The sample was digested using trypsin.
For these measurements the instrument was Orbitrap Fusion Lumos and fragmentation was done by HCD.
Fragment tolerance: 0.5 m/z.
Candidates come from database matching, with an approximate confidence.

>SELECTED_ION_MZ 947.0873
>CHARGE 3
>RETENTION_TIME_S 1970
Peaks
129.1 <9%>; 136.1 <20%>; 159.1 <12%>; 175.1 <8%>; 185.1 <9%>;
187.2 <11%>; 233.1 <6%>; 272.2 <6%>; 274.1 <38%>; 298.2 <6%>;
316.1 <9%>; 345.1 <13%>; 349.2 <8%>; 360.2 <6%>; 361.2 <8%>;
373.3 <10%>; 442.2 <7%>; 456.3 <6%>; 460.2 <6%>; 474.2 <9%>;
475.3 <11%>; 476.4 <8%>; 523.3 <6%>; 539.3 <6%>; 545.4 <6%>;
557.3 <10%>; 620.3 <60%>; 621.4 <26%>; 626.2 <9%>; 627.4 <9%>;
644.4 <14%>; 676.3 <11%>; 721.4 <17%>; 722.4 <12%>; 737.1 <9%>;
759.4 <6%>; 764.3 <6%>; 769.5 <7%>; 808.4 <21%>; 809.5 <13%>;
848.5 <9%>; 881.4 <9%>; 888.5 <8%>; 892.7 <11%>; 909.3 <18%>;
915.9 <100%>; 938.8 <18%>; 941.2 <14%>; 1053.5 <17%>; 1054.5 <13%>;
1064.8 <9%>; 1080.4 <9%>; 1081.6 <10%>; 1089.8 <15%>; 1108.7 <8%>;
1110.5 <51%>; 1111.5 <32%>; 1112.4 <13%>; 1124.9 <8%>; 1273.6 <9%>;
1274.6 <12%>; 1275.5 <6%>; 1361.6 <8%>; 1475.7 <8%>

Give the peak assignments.
175.1 -> y1 +R | 349.2 -> y3 +SS | 523.3 -> y5 +SS | 620.3 -> y6 +P | 721.4 -> y7 +T | 361.2 -> y7^2 | 808.4 -> y8 +S | 909.3 -> y9 +T | 1053.5 -> y11 +GS | 1273.6 -> y13 +YG | 1089.8 -> y21^2 | 159.1 -> b2 +SA | 274.1 -> b3 +D | 373.3 -> b4 +V | 187.2 -> b4^2 | 474.2 -> b5 +T | 759.4 -> b8 +TSP | 1274.6 -> y25-H2O^2 | 456.3 -> b5-H2O | 557.3 -> b6-H2O | 644.4 -> b7-H2O | 1110.5 -> y12 or b22^2 | 941.2 -> parent-H2O^3 | 136.1 -> imm. Y | 621.4 -> y6 M+1 | 809.5 -> y8 M+1 | 1054.5 -> y11 M+1

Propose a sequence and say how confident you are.
SADVTTSPYVDTQNSYGGSTSTPSSSSR 99%

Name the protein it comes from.
Hamartin (Tsc1, Q9EP53), residues 289 to 316.

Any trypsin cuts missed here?
There are none.